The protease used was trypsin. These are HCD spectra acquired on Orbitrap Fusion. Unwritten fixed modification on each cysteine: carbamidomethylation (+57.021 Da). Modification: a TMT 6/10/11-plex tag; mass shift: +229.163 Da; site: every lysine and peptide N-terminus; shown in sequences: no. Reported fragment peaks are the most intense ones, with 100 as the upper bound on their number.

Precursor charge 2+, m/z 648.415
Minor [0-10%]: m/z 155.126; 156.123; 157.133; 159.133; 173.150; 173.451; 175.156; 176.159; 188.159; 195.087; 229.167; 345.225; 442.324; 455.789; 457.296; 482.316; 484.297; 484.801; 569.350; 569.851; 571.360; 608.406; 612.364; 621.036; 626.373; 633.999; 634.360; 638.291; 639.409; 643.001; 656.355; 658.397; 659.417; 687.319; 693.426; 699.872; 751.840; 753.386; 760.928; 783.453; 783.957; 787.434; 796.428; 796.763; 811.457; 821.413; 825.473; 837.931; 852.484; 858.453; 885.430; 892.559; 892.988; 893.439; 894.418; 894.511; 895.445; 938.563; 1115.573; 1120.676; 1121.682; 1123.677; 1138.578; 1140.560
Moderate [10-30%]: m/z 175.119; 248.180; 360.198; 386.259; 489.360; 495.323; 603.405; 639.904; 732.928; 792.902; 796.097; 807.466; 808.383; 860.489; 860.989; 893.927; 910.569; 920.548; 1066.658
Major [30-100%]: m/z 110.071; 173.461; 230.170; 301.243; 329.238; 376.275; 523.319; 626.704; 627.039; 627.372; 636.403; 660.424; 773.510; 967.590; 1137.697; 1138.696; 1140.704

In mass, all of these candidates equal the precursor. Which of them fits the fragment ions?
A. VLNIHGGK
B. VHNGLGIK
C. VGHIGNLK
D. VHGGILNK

C, which is VGHIGNLK.

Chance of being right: 99%
Fragment matches:
m/z 110.071: imm H
m/z 230.170: tag ion
m/z 301.243: a1
m/z 329.238: b1
m/z 376.275: y1
m/z 386.259: b2
m/z 455.789: y6²⁺
m/z 484.297: y7²⁺
m/z 484.801: y7²⁺+i
m/z 489.360: y2
m/z 495.323: a3
m/z 523.319: b3
m/z 603.405: y3
m/z 608.406: a4
m/z 636.403: b4
m/z 639.409: prec-H2O²⁺
m/z 639.904: prec-NH3²⁺
m/z 660.424: y4
m/z 693.426: b5
m/z 773.510: y5
m/z 807.466: b6
m/z 892.559: a7
m/z 910.569: y6
m/z 920.548: b7
m/z 967.590: y7